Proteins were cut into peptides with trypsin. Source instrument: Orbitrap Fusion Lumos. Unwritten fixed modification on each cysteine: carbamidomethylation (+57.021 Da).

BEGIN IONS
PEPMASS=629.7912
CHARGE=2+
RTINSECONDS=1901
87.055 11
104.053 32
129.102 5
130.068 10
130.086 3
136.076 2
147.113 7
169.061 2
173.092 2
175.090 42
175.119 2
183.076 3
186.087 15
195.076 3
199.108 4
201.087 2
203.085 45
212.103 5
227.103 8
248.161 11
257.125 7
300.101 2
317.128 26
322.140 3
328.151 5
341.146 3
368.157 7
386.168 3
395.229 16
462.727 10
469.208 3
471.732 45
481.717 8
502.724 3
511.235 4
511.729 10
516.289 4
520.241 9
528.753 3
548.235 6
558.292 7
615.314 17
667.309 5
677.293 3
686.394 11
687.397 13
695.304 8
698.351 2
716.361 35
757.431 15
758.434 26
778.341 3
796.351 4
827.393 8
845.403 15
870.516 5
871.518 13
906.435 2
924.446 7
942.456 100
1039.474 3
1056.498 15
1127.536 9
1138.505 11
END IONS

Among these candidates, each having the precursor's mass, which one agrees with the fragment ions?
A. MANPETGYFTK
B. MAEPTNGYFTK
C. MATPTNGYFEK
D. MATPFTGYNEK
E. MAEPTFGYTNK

Chosen: A (MANPETGYFTK). Tally of matched b and y ions: 14 for A, 9 for B, 5 for C, 5 for D and 6 for E.

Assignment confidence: very high
Peak identities:
- y8, 942.456
- y8 2+, 471.732
- b2, 203.085
- a2, 175.090
- y6, 716.361
- immonium M, 104.053
- b3, 317.128
- y5, 615.314
- y3, 395.229
- int(AN), 186.087
- y7, 845.403
- y9, 1056.498
- immonium N, 87.055
- y2, 248.161
- y8-H2O 2+, 462.727
- y9-NH3 2+, 520.241
- y10, 1127.536
- y7-H2O, 827.393
- int(PE), 227.103
- int(PETGYF), 695.304
- y8-H2O, 924.446
- y1, 147.113
- y4, 558.292
- int(PETGY), 548.235
- int(PET), 328.151
- int(NP), 212.103
- y1-H2O, 129.102
- int(PE-CO), 199.108
- int(TGY), 322.140
- y9 2+, 528.753
- int(NPE), 341.146
- int(TGYF), 469.208
- y9-NH3, 1039.474
- y1-NH3, 130.086
- y6-H2O, 698.351
- immonium Y, 136.076
- b3-NH3, 300.101
Probable co-eluting peptide: EAGQIAGLNVQR [z=2] - y1 175.119, b2 201.087, b4 386.168, y4 516.289, y6 686.394, y7 757.431, y8 870.516